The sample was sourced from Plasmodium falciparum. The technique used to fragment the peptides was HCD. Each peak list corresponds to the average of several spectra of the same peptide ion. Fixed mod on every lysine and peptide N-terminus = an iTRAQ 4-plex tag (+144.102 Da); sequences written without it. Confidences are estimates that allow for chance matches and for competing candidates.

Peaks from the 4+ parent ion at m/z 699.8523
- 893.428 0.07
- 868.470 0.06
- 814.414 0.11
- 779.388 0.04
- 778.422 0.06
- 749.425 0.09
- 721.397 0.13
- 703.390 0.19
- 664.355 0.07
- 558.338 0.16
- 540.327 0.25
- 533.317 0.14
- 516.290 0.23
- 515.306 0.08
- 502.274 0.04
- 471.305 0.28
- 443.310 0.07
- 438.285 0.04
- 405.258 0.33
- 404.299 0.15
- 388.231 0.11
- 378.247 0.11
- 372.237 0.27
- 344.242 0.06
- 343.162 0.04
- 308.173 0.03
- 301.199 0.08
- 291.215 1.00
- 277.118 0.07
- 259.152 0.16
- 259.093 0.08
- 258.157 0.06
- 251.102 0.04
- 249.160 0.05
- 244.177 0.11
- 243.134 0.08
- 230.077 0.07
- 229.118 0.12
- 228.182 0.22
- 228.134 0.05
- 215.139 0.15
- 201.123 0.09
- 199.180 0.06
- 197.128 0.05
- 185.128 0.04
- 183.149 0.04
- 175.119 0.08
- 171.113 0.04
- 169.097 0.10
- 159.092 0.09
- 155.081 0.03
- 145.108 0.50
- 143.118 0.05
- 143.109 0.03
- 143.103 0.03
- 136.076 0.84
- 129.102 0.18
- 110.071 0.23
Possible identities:
* NLVSYFEENDKYINDMQNK, probability 99%
Elemental formula: C115[13C]9H190N29[15N]3O39S
Bond coverage: 13 of 18
Organism: Plasmodium falciparum
Residues the ladder does not order: E7-K11, Y12-I13
What each peak is:
291.215	y1
136.076	imm. Y
145.108	intact tag
405.258	y2
471.305	b3
372.237	b2
540.327	b4-H2O
516.290	y3-NH3
703.390	b5-H2O
259.152	b1
558.338	b4
533.317	y3
721.397	b5
388.231	y2-NH3
814.414	b11 2+
515.306	y3-H2O
259.093	int. EE
664.355	y4
230.077	int. ND
893.428	y6
443.310	a3
277.118	int. FE
868.470	b6
344.242	a2
228.134	int. IN
251.102	int. SY
343.162	int. IND
502.274	int. NDK
779.388	y5